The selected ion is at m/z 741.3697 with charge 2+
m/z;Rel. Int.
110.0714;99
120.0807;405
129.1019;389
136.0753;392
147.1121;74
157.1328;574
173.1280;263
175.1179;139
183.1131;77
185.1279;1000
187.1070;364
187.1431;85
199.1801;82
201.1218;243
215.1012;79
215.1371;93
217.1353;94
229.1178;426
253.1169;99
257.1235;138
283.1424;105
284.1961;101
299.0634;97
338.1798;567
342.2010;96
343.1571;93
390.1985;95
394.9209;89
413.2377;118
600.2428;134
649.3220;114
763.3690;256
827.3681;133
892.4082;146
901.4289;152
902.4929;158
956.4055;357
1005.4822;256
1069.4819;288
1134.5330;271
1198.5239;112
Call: ALVELENLM(ox)DYR (99%)
Modifications: oxidation on M9 | Molecular formula: C64H104N16O22S | Calculated mass: 1480.7232 Da | Intensity explained: 60% | Bond coverage: 8 of 11 | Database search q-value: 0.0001 | Source protein: General transcription and DNA repair factor IIH helicase subunit XPD/RAD3 (RAD3, P06839) | Organism: Saccharomyces cerevisiae | Measured neutral mass: 1480.725 Da | Order taken from the database: A1-L2, N7-L8, M9-D10
Labelled peaks:
b2 185.1279
a2 157.1328
y2 338.1798
internal-VE 229.1178
Imm-Y 136.0753
y7 956.4055
y8 1069.4819
y9-CH4SO 1134.5330
y6-CH4SO 763.3690
internal-VE-CO 201.1218
y7-CH4SO 892.4082
y1 175.1179
y4 600.2428
y6 827.3681
b4 413.2377
y9 1198.5239
b3 284.1961
internal-LVE 342.2010

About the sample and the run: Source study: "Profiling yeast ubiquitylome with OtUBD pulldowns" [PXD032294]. The biological material was derived from Saccharomyces cerevisiae. Conditions of this sample: material: whole cell lysate, affinity pulldown eluate; medium: YPD; time: mid-exponential phase. Digested with trypsin. Acquisition instrument: Q Exactive.